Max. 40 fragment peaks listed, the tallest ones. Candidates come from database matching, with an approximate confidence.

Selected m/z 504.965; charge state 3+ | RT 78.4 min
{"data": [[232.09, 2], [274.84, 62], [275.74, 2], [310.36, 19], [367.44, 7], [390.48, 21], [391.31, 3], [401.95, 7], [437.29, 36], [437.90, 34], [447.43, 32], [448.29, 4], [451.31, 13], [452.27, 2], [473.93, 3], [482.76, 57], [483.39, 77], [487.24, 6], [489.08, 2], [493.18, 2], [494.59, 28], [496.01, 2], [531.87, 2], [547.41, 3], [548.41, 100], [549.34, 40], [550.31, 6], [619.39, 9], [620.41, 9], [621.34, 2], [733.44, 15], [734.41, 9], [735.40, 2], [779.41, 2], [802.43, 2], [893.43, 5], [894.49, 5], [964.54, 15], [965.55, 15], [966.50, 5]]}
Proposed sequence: (+304.21)-SDLIC(+57.02)APK(+304.21) selected as M+1 (highly likely); (+304.21)-MPSLTMPK(+304.21) (less likely)
Mods: a TMTpro tag on the N-terminus, carbamidomethylation on C5 and a TMTpro tag on K8
Cleavages seen: 5 of 7
Order not fixed by the main ion series: S1-L3
Identified fragments (first sequence): 451.31 (y1), 548.41 (y2), 274.84 (y2++), 619.39 (y3), 310.36 (y3++), 779.41 (y4), 390.48 (y4++), 620.41 (b3), 733.44 (b4), 367.44 (b4++), 893.43 (b5), 447.43 (b5++), 964.54 (b6), 482.76 (b6++), 473.93 (b6-H2O++), 452.27 (y1 iso1), 549.34 (y2 iso1), 621.34 (b3 iso1), 734.41 (b4 iso1)

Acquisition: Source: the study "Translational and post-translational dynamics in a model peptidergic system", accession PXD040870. Sample organism: Rattus norvegicus. Proteome and phosphoproteome of rat supraoptic nucleus (neuronal cell bodies) and neurointermediate lobe (axonal terminals) were compared between control rats and rats water-deprived for 48 hours. Samples were TMTpro 16-plex labelled, pooled and fractionated by high pH reversed-phase chromatography before LC-MS/MS. Sample details: strain: Sprague Dawley; material: supraoptic nucleus (neuronal cell bodies); group: treatments mixed within TMT plex: control and 48 h water deprivation; fraction: 12. The digest was prepared with trypsin. Instrument used: Orbitrap Fusion Lumos. Fragmentation used: CID. Low-resolution MS/MS; allow 0.5 m/z on fragment masses.